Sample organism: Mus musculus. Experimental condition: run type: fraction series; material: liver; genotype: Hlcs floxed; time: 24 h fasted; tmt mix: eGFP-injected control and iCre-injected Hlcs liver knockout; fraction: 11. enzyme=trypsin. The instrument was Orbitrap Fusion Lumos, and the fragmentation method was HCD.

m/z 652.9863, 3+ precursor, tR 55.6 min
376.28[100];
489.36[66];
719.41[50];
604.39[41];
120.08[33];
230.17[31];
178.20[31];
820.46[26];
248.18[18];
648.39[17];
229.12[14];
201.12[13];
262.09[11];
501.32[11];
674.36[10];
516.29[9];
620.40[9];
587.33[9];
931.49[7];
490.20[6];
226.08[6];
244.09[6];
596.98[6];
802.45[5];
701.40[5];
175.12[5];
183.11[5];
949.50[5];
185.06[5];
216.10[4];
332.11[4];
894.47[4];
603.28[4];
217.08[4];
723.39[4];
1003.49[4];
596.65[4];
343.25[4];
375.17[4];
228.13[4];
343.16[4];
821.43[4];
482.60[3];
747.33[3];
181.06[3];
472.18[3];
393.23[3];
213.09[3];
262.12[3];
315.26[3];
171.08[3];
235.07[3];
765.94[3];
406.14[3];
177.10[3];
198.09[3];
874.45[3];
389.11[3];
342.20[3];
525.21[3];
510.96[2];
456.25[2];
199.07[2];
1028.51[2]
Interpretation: IDINM(ox)SGFNETDDLK(tmt), almost certain
Chemical formula: C80[13C]4H134N19[15N]O31S
Error: +1.1 ppm
Intensity explained: 70%
Bond coverage: 11 of 14
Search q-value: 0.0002
Protein: Plastin-3 (Pls3, Q99K51)
Protein's organism: Mus musculus
Annotation:
376.28	y(1)
489.36	y(2)
604.39	y(3)
719.41	y(4)
820.46	y(5)
949.50	y(6)
229.12	b(2)
342.20	b(3)
456.25	b(4)
603.28	b(5)
747.33	b(7)
701.40	y(4)-H2O
802.45	y(5)-H2O
931.49	y(6)-H2O
201.12	a(2)
199.07	int TD-H2O
216.10	int NE-CO
217.08	int TD
226.08	int NE-H2O
228.13	int IN
235.07	int M(ox)S
244.09	int NE
262.09	int NM(ox)
262.12	int FN
332.11	int TDD
343.16	int DIN
375.17	int INM(ox)
406.14	int NM(ox)SG
490.20	int DINM(ox)
120.08	immonium F
230.17	intact tag